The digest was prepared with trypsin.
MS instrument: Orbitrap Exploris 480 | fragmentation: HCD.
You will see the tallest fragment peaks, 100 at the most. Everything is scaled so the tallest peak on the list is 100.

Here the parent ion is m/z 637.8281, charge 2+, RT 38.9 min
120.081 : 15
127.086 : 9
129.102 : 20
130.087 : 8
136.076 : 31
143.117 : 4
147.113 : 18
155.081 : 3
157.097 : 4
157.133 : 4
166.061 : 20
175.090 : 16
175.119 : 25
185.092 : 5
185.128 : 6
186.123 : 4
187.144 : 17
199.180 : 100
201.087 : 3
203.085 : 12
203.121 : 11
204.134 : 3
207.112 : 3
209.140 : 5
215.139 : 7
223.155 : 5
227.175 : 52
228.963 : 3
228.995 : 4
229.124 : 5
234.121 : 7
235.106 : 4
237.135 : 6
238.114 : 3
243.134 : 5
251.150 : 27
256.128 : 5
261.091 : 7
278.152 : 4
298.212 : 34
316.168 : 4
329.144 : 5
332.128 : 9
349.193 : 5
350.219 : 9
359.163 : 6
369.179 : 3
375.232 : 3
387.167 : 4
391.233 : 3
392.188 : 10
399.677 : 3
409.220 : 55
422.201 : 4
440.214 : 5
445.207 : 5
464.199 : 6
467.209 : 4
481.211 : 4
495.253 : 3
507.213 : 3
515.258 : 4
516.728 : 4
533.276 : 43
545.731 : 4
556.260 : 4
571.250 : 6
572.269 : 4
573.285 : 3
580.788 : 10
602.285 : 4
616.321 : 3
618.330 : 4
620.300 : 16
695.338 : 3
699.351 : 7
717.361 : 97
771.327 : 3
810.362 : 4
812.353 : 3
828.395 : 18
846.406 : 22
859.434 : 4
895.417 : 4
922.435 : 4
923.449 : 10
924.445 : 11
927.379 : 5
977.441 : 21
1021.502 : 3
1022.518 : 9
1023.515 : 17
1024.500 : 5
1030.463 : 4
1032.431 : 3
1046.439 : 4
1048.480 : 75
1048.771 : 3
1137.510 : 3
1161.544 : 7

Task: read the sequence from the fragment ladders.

A neutral mass of 1273.642 Da follows from the precursor at m/z 637.8281 with charge 2+.

y-ion ladder, read starting at the C-terminus, from H2O plus a proton (19.018):
y1 147.113: +128.095 = K
y2 278.152: +131.039 = M
y3 349.193: +71.041 = A
y5 533.276: +184.083 = possibly P + S (order not shown)
y6 620.300: +87.024 = S
y7 717.361: +97.061 = P
y8 846.406: +129.045 = E
y9 977.441: +131.035 = M
y10 1048.480: +71.039 = A
Going from the last y ion to the whole peptide (MH+): 226.17 = a gap consistent with L/I + L/I

b series from the N-terminal end, starting value H+ (1.007):
b2 227.175: +226.168 = a gap consistent with L/I + L/I
b3 298.212: +71.037 = A

That gives (226.168 Da)AMEPS(184.083 Da)AMK; these steps do not settle the rest.

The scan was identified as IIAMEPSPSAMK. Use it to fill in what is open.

The gap of 226.168 is II, calculated 226.168.
The gap of 184.083 is PS, calculated 184.085.
Its calculated mass is 1273.641 Da, and the precursor gives 1273.642.

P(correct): 99%
Peak identities:
ion	m/z
y1-H2O	129.102
y1-NH3	130.087
y1	147.113
int. PS-CO	157.097
int. IA-CO	157.133
int. AM-CO	175.090
int. PS	185.092
int. IA	185.128
a2	199.180
int. AM	203.085
b2	227.175
int. PSA	256.128
int. ME	261.091
y2	278.152
b3	298.212
int. IAM	316.168
int. AME	332.128
y3	349.193
int. PSPS	369.179
int. PSAM	387.167
int. PSPSA	440.214
y5-H2O	515.258
y5	533.276
int. PSPSAM	571.250
y6	620.300
y7-H2O	699.351
y7	717.361
y8-H2O	828.395
y8	846.406
y9	977.441
y10-H2O	1030.463
y10	1048.480